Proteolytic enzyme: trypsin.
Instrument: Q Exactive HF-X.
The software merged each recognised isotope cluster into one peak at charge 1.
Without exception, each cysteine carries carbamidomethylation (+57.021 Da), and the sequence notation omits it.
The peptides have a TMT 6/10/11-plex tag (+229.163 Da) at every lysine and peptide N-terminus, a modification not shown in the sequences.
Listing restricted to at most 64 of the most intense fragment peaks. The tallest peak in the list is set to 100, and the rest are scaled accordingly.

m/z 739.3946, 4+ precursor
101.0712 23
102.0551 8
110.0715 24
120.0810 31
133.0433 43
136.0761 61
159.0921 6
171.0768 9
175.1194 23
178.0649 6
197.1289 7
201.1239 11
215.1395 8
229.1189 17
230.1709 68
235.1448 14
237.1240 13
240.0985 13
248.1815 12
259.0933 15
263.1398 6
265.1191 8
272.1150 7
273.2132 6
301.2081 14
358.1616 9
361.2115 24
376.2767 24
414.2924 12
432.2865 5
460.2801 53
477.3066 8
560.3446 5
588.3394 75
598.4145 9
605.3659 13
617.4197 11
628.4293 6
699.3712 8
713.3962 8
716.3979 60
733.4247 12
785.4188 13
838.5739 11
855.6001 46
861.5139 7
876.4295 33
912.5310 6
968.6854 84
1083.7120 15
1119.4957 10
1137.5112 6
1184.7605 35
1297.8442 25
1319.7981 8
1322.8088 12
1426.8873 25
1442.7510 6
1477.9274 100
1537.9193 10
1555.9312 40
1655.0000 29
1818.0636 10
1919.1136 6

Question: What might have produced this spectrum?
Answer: MVQQCCTYVEEITDLPIKLR
Confidence: 99%
Close rivals: nothing close

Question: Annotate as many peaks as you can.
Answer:
101.0712,Q immonium
102.0551,E immonium
133.0433,C(cam) immonium
136.0761,Y immonium
175.1194,y1
197.1289,int. IT-H2O
201.1239,int. VE-CO
215.1395,int. IT
229.1189,int. VE
230.1709,intact tag
235.1448,int. YV-CO
237.1240,int. TY-CO
259.0933,int. EE
263.1398,int. YV
265.1191,int. TY
358.1616,int. VEE
361.2115,b1
432.2865,a2
460.2801,b2
560.3446,a3
588.3394,b3
699.3712,b4-NH3
716.3979,b4
838.5739,y5-NH3
855.6001,y5
876.4295,b5
968.6854,y6
1083.7120,y7
1119.4957,b7-H2O
1137.5112,b7
1184.7605,y8
1297.8442,y9
1426.8873,y10
1537.9193,y11-H2O
1555.9312,y11
1655.0000,y12
1818.0636,y13
1919.1136,y14

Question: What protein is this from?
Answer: 26S proteasome non-ATPase regulatory subunit 12 (PSMD12, O00232), residues 104 to 123.

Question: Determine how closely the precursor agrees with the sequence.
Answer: The expected m/z is 739.3943, making the error +0.4 ppm.

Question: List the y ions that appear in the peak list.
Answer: y1, y5, y6, y7, y8, y9, y10, y11, y12, y13 and y14.